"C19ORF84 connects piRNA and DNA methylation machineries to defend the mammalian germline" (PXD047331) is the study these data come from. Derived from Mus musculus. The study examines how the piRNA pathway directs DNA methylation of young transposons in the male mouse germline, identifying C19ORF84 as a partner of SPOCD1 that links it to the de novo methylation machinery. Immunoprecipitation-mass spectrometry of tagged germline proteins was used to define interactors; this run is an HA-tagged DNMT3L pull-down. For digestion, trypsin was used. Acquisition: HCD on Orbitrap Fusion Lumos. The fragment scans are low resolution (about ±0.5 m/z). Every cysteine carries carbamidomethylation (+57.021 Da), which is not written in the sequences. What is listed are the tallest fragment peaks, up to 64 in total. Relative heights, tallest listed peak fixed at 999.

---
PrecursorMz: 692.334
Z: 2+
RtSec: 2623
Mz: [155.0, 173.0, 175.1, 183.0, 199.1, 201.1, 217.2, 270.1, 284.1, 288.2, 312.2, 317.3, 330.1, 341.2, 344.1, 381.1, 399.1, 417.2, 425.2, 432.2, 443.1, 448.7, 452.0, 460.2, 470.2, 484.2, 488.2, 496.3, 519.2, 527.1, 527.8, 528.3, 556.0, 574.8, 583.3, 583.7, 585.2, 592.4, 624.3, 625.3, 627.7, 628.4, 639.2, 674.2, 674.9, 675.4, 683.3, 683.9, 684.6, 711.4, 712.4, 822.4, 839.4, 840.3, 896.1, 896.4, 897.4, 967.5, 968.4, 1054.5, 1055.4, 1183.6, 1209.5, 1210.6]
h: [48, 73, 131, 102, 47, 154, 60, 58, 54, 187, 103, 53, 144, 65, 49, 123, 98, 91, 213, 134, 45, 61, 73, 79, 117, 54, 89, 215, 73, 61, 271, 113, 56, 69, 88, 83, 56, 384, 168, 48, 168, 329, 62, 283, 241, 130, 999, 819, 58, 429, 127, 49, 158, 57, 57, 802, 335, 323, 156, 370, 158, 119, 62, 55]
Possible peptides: {"EAESAGQSQAHLR": "99%"}
Molecular formula: C55H90N20O22
Calculated monoisotopic mass: 1382.6539 Da
Intensity explained: 70%
Bonds covered: 12 of 12
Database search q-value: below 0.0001
Source protein: Inactive serine protease 35 (Prss35, Q8C0F9)
Location: 209-221
Species: Mus musculus
Measured neutral mass: 1382.653 Da
Annotated peaks:
ion	m/z
a2	173.0
y1	175.1
b2-H2O	183.0
b2	201.1
y2-H2O	270.1
y2	288.2
b3-H2O	312.2
b3	330.1
b4-H2O	399.1
b4	417.2
y3	425.2
y8(2+)	448.7
a5	460.2
b5-H2O	470.2
y9(2+)	484.2
b5	488.2
y4	496.3
b6-H2O	527.1
y10(2+)	527.8
y11-H2O(2+)	583.3
y11(2+)	592.4
y5	624.3
y5+i	625.3
y12(2+)	627.7
parent-H2O(2+)	683.3
y6	711.4
y6+i	712.4
y7-NH3	822.4
y7	839.4
y7+i	840.3
y8	896.4
y8+i	897.4
y9	967.5
y9+i	968.4
y10	1054.5
y10+i	1055.4
y11	1183.6
b12	1209.5
b12+i	1210.6